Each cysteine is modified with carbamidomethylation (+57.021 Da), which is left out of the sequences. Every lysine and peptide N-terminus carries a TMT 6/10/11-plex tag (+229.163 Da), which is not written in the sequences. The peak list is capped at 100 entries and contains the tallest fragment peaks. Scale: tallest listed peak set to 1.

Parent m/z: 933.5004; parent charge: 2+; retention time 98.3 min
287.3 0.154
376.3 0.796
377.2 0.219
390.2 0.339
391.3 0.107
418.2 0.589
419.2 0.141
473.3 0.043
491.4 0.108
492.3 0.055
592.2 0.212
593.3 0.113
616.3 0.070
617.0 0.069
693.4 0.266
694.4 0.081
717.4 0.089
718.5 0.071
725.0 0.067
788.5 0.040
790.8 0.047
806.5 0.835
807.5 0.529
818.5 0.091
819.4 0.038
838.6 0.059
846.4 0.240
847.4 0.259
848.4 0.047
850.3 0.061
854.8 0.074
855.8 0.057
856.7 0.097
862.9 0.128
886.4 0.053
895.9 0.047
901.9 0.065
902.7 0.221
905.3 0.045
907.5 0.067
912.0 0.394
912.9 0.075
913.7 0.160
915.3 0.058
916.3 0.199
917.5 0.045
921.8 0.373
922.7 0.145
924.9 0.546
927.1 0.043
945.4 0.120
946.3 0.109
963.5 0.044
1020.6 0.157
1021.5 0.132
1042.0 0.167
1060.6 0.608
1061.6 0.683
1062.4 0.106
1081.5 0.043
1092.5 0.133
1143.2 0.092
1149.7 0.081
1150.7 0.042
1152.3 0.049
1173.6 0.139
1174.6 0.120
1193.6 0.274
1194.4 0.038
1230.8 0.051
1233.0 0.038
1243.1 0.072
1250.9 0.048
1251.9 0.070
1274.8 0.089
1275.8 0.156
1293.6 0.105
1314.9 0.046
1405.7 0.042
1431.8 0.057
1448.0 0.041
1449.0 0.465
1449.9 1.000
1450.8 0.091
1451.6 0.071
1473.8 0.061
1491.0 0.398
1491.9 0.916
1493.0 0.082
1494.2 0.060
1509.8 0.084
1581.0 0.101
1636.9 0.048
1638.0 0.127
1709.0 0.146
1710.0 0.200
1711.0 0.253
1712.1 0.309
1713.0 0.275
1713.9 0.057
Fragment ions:
806.5 → y5
376.3 → y1
1060.6 → b8
418.2 → b2
924.9 → prec-H2O++
807.5 → y5 iso1
1449.0 → y11
1491.0 → b12
921.8 → y6
390.2 → a2
693.4 → y4
846.4 → b6
377.2 → y1 iso1
592.2 → y3
1020.6 → y7
287.3 → b1
922.7 → y6 iso1
419.2 → b2 iso1
1173.6 → b9
945.4 → b7
1174.6 → b9 iso1
491.4 → y2
818.5 → a6
1274.8 → b10
717.4 → b5
1149.7 → y8
694.4 → y4 iso1
616.3 → b4
725.0 → y11++
1431.8 → y11-NH3
1250.9 → y9
473.3 → y2-H2O
1150.7 → y8 iso1
788.5 → y5-H2O
Candidates, best first:
- GMPTTEVDLTTDK - 0.99
Mods: only the fixed ones | Chemical formula: C74[13C]8H138N16[15N]2O28S | Calculated mass: 1864.9858 Da | Share of listed intensity explained: 48% | Bond coverage: 11 of 12 | From protein: phosphopyruvate hydratase (PAPYR_1396, A0SNX4) | Protein positions: 18-30 | Organism: Paratrimastix pyriformis | Measured neutral mass: 1864.986 Da | Residues whose order the peaks leave open: P3-T4

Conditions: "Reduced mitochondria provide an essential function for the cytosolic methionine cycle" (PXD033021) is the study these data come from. Sampled organism(s): Paratrimastix pyriformis. The sample: material: cells; tmt channels: differential centrifugation subcellular fractions (LOPIT). Digestion enzyme: trypsin. Which instrument and fragmentation? Orbitrap Fusion and CID. Fragment tolerance: 0.5 m/z.